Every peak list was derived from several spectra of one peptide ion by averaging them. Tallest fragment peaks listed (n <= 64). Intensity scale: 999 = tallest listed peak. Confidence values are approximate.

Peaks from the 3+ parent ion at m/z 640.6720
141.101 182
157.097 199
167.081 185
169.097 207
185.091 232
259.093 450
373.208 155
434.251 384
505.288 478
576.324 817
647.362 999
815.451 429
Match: [iTRAQ8plex]-EAAAPAIGDTAQFPSLG
Match confidence: probable
Mods: an iTRAQ 8-plex tag on the N-terminus
Matched intensity: 90%
Backbone bonds with an ion: 6 of 16
Source protein: RGG repeats nuclear RNA binding protein C (RGGC, Q9LVT8)
Position in protein: 341-357
Taxon: Arabidopsis thaliana
Assigned peaks:
  373.208 y4
  434.251 b1
  505.288 b2
  576.324 b3
  647.362 b4
  815.451 b6
  141.101 internal AP-CO
  157.097 internal PS-CO
  167.081 internal PS-H2O
  169.097 internal AP
  185.091 internal PS

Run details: The sample originates from Arabidopsis thaliana. Tandem mass spectra were obtained by HCD.